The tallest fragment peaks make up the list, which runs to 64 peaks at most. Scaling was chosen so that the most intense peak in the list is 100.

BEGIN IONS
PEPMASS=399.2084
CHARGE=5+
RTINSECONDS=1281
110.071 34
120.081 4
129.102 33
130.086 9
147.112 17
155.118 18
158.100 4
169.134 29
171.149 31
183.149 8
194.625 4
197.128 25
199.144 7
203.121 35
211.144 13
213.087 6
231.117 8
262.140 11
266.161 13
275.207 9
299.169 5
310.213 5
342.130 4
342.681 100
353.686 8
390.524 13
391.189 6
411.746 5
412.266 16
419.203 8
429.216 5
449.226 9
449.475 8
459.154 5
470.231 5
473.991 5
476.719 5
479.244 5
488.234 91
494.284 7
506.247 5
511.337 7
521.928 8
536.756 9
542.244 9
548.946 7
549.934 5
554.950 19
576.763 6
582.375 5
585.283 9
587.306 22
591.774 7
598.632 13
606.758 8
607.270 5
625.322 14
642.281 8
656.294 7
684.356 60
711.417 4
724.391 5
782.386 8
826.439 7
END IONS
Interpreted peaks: [(110.07, "immonium H"), (129.10, "y1-H2O"), (130.09, "y1-NH3"), (147.11, "y1"), (171.15, "a2"), (199.14, "b2"), (275.21, "y2"), (390.52, "y10+++"), (412.27, "y3"), (459.15, "internal PDMD"), (479.24, "y8++"), (494.28, "internal VTRH"), (506.25, "internal RHPD"), (511.34, "y4"), (521.93, "y13+++"), (536.76, "y9++"), (554.95, "y14+++"), (582.38, "y5"), (585.28, "y10++"), (598.63, "y15+++"), (711.42, "y6"), (782.39, "y13++"), (826.44, "y7")]
Candidate: VVMVTRHPDMDEAVHKK
Confidence: near certain
Theoretical neutral mass: 1991.0081 Da; Precursor mass error: -1.2 ppm; Bond coverage: 13 of 16; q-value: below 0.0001; Observed mass: 1991.006 Da
Probably co-isolated: IPVPEDK [z=2] - b2 211.14, y2 262.14, b3 310.21, y4 488.23, y5 587.31, y6 684.36

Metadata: Species listed for the study: Homo sapiens and Mus musculus. Sample details: strain: C57BL/6; material: cerebellum; genotype: wild type; extract: whole tissue lysate (8 M urea); method: Orbitrap Exploris 480. Proteins were cut into peptides with trypsin. Fragmented using HCD.